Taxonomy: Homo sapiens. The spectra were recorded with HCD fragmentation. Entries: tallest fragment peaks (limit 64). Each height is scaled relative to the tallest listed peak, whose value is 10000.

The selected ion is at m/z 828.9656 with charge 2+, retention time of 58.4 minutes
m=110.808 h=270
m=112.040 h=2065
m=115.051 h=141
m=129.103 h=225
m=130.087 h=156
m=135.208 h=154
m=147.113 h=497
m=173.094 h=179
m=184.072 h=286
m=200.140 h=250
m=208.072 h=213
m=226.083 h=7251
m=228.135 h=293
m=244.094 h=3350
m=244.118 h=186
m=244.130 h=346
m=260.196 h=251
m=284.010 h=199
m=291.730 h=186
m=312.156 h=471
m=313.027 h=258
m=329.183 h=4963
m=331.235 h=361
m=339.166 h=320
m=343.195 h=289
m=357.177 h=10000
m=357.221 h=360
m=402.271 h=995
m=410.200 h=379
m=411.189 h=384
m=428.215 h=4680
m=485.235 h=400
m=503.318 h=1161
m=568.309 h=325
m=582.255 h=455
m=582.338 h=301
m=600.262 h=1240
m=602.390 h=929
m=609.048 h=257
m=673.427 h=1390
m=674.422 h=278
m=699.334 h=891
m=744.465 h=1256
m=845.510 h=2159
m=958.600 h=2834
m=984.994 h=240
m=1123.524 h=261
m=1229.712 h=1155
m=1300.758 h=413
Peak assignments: 147.113 (y1+), 260.196 (y2+), 331.235 (y3+), 402.271 (y4+), 503.318 (y5+), 602.390 (y6+), 673.427 (y7+), 744.465 (y8+), 845.510 (y9+), 958.600 (y10+), 1229.712 (y13+), 1300.758 (y14+), 244.094 (b2+), 357.177 (b3+), 428.215 (b4+), 485.235 (b5+), 600.262 (b6+), 699.334 (b7+), 129.103 (y1-H2O+), 130.087 (y1-NH3+), 226.083 (b2-H2O+), 339.166 (b3-H2O+), 410.200 (b4-H2O+), 411.189 (b4-NH3+), 582.255 (b6-H2O+), 329.183 (a3+), 173.094 (int(TA)), 200.140 (int(NL-CO)), 228.135 (int(NL)), 244.130 (int(TAA))
Peptide candidates:
1. [+42.0106]-SNLAGDVITAAVTAAIK [99%]
Modifications: acetylation on the N-terminus | Elemental formula: C72H125N19O25 | Calculated monoisotopic mass: 1655.9094 Da | Precursor mass error: +4.4 ppm | Cleavages seen: 15 of 16 | Precursor neutral mass: 1655.917 Da | Order not fixed by the main ion series: S1-N2